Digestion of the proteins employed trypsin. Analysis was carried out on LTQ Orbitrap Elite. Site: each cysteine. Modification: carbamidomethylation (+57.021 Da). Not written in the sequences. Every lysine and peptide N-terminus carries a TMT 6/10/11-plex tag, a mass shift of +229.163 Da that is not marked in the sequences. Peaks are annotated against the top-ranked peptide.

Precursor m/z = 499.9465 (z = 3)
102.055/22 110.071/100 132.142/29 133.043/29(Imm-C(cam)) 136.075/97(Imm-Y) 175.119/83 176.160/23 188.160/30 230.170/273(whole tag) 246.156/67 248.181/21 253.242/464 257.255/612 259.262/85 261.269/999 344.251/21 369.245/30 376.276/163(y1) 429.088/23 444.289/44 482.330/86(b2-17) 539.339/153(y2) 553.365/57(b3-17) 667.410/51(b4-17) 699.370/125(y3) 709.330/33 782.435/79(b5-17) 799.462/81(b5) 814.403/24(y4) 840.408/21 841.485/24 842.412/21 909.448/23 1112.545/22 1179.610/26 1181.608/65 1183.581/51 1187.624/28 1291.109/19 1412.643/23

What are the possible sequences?
RLANDCYK
Reliability: 99%
Close rivals: none

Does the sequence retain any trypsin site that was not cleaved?
The sequence shows 1: after R1.

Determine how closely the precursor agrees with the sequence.
The mass error is +0.1 ppm, as the calculated m/z is 499.9465.

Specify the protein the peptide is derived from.
Phospholipase A2 (MGAL_10B092306A, A0A8B6BLZ3), residues 272 to 279.